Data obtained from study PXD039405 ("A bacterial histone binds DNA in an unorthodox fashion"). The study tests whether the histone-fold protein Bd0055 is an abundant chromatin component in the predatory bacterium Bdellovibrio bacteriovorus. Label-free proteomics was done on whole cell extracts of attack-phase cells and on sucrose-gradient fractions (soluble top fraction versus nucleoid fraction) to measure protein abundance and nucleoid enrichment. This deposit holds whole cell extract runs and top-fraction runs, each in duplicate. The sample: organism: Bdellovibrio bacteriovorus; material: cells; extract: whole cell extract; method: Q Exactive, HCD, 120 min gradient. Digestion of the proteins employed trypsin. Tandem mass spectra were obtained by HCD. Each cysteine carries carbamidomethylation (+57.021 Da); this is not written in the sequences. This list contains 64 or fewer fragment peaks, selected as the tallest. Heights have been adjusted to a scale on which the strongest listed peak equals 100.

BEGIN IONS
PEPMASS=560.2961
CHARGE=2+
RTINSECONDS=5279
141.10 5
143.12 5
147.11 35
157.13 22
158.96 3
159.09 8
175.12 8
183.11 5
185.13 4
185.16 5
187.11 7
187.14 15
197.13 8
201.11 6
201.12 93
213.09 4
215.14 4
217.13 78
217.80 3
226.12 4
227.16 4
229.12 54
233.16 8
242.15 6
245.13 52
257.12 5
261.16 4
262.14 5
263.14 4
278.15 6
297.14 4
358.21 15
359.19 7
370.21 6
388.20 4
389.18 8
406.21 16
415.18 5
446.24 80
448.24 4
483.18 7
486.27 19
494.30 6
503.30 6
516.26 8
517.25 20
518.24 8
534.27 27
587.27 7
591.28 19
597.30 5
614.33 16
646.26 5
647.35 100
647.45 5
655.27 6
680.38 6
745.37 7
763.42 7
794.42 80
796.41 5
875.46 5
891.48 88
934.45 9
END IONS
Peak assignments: 147.11 y1, 201.12 a2, 217.13 internal PF-CO, 229.12 b2, 233.16 internal FL-CO, 242.15 internal LQ, 245.13 internal PF, 257.12 internal QQ, 261.16 internal FL, 278.15 y2, 358.21 internal PFL, 370.21 internal LQQ, 388.20 y3-H2O, 389.18 y3-NH3, 406.21 y3, 446.24 y7++, 486.27 internal PFLQ, 516.26 y4-H2O, 534.27 y4, 614.33 internal PFLQQ, 647.35 y5, 745.37 internal PFLQQM, 794.42 y6, 891.48 y7
Proposed sequence: VEPFLQQMK
Certainty: confident
PTMs: none
Chemical formula: C51H82N12O14S
Intensity explained: 75%
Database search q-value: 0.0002
Precursor neutral mass: 1118.578 Da